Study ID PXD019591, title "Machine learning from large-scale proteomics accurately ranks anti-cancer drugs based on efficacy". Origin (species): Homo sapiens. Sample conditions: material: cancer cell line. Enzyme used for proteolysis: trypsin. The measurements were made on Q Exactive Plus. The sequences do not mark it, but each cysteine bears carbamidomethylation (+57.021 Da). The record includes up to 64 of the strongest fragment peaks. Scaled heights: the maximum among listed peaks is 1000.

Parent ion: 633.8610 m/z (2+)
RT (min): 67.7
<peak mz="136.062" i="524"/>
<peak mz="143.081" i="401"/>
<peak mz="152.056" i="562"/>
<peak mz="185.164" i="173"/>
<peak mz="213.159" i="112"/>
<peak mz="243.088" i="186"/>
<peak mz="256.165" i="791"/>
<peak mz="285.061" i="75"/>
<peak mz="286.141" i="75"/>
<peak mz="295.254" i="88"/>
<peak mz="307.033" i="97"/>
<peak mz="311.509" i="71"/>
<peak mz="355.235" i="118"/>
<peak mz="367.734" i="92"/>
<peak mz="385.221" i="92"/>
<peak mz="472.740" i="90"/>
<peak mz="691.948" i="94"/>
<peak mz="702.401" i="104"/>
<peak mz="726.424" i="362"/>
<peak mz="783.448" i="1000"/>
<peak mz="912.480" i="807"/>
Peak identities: 726.424 is y6, 783.448 is y7 +G, 912.480 is y8 +E, 143.081 is b1 +[Carbamyl]-V, 256.165 is b2 +L, 355.235 is b3 +V, 385.221 is y3-NH3, 185.164 is int(LV-CO), 213.159 is int(LV), 286.141 is int(VEG)
Matches:
  [Carbamyl]-VLVEGPLNNLR - 85%
Mods: carbamylation on the N-terminus; Elemental formula: C55H95N17O17; Theoretical neutral mass: 1265.7092 Da; Mass error: -1.4 ppm; Bond coverage: 5 of 10; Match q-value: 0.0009; Source protein: Regulator of nonsense transcripts 1 (UPF1, Q92900); Protein's organism: Homo sapiens; Precursor neutral mass: 1265.707 Da; Residues whose order the peaks leave open: P6-R11